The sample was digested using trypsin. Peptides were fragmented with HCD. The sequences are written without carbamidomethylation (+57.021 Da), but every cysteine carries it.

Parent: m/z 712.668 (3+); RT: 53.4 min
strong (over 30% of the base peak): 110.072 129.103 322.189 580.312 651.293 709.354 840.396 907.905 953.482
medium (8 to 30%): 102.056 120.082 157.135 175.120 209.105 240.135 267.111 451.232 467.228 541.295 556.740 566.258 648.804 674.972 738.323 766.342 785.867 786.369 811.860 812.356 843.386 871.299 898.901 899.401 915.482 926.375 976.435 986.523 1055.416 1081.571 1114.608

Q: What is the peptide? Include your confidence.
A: {"LAHEDAECEKLMELYER": "secure, 99%"}

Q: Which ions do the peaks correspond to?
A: {"y1": 175.120, "y3": 467.228, "y4": 580.312, "y5": 709.354, "y6": 840.396, "y7": 953.482, "y8": 1081.571, "y8++": 541.295, "y12++": 785.867, "y13++": 843.386, "y14++": 907.905, "y15++": 976.435, "y15+++": 651.293, "y16+++": 674.972, "b3": 322.189, "b4": 451.232, "b5": 566.258, "b7": 766.342, "b8": 926.375, "b9": 1055.416, "b11++": 648.804, "y14-H2O++": 898.901, "a2": 157.135, "internal AH": 209.105, "internal HE": 267.111, "Imm-E": 102.056, "Imm-H": 110.072, "y12++ isotope": 786.369, "y14-H2O++ isotope": 899.401}